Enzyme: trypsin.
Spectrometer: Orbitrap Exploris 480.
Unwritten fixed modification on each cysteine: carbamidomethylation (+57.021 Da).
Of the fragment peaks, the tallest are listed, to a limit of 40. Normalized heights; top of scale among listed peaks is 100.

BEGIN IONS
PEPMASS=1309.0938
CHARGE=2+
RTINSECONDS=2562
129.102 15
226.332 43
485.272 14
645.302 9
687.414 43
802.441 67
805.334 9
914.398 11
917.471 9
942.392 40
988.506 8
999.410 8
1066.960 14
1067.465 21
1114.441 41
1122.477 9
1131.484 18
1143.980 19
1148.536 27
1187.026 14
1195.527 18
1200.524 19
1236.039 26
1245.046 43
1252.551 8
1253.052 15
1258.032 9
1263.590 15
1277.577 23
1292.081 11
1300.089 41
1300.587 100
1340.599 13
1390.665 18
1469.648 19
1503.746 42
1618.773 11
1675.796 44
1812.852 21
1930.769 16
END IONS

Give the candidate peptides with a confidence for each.
INKECCHGDLLECADDRAELAK
Estimated confidence: almost certain

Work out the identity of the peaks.
129.10 -> y1-18; 485.27 -> b4; 645.30 -> b5; 687.41 -> y6; 802.44 -> y7; 805.33 -> b6; 914.40 -> a7; 917.47 -> y8; 942.39 -> b7; 988.51 -> y9; 999.41 -> b8; 1066.96 -> y18^2; 1067.47 -> y18^2+i; 1114.44 -> b9; 1122.48 -> y19-18^2; 1131.48 -> y19^2; 1143.98 -> b19^2; 1148.54 -> y10; 1187.03 -> y20-17^2; 1195.53 -> y20^2; 1200.52 -> b20^2; 1236.04 -> b21^2; 1252.55 -> y21^2; 1253.05 -> y21^2+i; 1277.58 -> y11; 1300.09 -> precursor-18^2; 1300.59 -> precursor-17^2; 1340.60 -> b11; 1390.67 -> y12; 1469.65 -> b12; 1503.75 -> y13; 1618.77 -> y14; 1675.80 -> y15; 1812.85 -> y16; 1930.77 -> b16

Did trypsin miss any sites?
Cleavage was missed after K3 and R17, for a total of 2.